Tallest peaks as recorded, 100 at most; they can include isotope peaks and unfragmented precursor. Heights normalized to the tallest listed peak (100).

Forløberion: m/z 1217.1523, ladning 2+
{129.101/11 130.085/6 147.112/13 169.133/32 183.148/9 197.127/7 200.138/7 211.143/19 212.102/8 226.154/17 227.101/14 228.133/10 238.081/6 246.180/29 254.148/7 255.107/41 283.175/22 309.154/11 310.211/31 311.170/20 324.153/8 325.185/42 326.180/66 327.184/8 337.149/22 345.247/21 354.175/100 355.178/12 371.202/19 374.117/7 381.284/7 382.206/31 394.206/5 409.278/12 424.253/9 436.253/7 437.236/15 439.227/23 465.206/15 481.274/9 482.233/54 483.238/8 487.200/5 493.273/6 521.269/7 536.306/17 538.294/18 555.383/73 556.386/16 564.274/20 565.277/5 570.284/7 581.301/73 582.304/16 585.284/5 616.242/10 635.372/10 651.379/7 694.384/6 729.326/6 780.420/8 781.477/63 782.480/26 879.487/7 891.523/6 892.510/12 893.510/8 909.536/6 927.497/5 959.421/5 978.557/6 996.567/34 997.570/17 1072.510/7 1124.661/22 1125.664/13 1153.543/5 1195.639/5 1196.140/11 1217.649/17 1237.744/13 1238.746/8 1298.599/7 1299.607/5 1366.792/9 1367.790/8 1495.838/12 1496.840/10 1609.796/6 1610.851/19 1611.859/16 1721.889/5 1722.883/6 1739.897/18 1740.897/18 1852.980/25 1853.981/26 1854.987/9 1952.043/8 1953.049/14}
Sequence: [+43.0058]-GGPVQVLEDEELKSQPEPLVVK
Assignment confidence: almost certain, 99%
Modifications: carbamylation on the N-terminus
Error: +4.2 ppm
Protein's organism: Homo sapiens
Annotated peaks: b4 (354.18), y5 (555.38), b6 (581.30), a4 (326.18), y7 (781.48), b5 (482.23), int(PVQ) (325.19), b3 (255.11), y9 (996.57), int(PV-CO) (169.13), int(GPVQ) (382.21), int(PLV) (310.21), y2 (246.18), y16 isotope (1853.98), y7 isotope (782.48), y16 (1852.98), y10 (1124.66), y3 (345.25), b6-NH3 (564.27), y14 (1610.85), int(PL) (211.14), y15 isotope (1740.90), y15 (1739.90), y9 isotope (997.57), int(PEPLV) (536.31), y14 isotope (1611.86), b6 isotope (582.30), y5 isotope (556.39), b5-NH3 (465.21), int(PEPL) (437.24), int(PE) (227.10), y17 isotope (1953.05), y11 (1237.74), y1 (147.11), y10 isotope (1125.66), int(PLVV) (409.28), b4 isotope (355.18), y8-NH3 (892.51), y13 (1495.84), y1-H2O (129.10), int(PEPLVV) (635.37), y13 isotope (1496.84), int(VQ) (228.13), int(PVQV) (424.25), int(PL-CO) (183.15), y12 (1366.79), y16 2nd isotope (1854.99), b5 isotope (483.24), y11 isotope (1238.75), int(PEP) (324.15), y17 (1952.04), y12 isotope (1367.79), a4 isotope (327.18), y8-NH3 isotope (893.51), int(EDE) (374.12), int(VQ-CO) (200.14), int(PV) (197.13), int(GPV) (254.15), b7 (694.38), y15-H2O isotope (1722.88), y9-H2O (978.56), y1-NH3 (130.09), y8 (909.54), y8-H2O (891.52), b6-NH3 isotope (565.28), y15-H2O (1721.89), int(LEDE) (487.20)

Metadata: Source organism: Homo sapiens. Conditions of this sample: clinical group: histologically normal; time: fetal; material: testis; extract: basic reversed-phase peptide fractionation; method: basic reversed-phase fractionation, LTQ Orbitrap Elite; fraction: 24. Proteolysis was carried out with trypsin. The fragments were produced by HCD.